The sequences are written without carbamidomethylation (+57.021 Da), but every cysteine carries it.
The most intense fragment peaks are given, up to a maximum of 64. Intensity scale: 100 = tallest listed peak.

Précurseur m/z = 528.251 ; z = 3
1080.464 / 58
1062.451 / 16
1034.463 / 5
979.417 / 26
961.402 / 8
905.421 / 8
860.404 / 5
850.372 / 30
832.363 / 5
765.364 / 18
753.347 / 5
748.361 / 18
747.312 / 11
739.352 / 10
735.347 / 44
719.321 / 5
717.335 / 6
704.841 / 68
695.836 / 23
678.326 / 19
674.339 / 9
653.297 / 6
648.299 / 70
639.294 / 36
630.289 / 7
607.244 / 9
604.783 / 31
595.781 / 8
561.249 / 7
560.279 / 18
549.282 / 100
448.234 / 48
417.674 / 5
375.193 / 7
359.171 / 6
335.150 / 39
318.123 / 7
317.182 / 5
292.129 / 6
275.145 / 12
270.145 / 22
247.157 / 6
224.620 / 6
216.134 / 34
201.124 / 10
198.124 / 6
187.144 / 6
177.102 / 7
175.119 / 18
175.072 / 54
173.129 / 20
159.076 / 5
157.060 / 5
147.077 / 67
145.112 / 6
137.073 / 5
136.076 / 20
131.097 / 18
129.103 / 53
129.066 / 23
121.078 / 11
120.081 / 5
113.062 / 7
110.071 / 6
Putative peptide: SSLSKTEDGETLCR (prob. 99%)
PTMs: only the fixed ones
Formula: C62H107N19O27S
Intensity explained: 69%
Residues whose order the peaks leave open: none
Annotated peaks:
147.077,a2
157.060,b2-18
173.129,int. SL-28
175.072,b2
175.119,y1
198.124,int. SK-18
201.124,int. SL
216.134,int. SK
224.620,y3^2
270.145,b3-18
275.145,y4^2
317.182,int. SKT
318.123,y2-17
335.150,y2
359.171,y6-18^2
448.234,y3
549.282,y4
595.781,y10-18^2
604.783,y10^2
639.294,y11-18^2
648.299,y11^2
678.326,y5
717.335,y6-18
735.347,y6
739.352,y13-18^2
748.361,y13^2
832.363,y7-18
850.372,y7
905.421,b9
961.402,y8-18
979.417,y8
1034.463,b10
1062.451,y9-18
1080.464,y9

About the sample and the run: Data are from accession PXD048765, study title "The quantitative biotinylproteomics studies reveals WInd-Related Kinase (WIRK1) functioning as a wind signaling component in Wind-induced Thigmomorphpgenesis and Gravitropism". Sample organism: Arabidopsis thaliana. The sample: material: aerial parts; treatment: wind 4 m/s for 5 min; genotype: MKK1-TurboID transgenic. MS instrument: Orbitrap Fusion Lumos.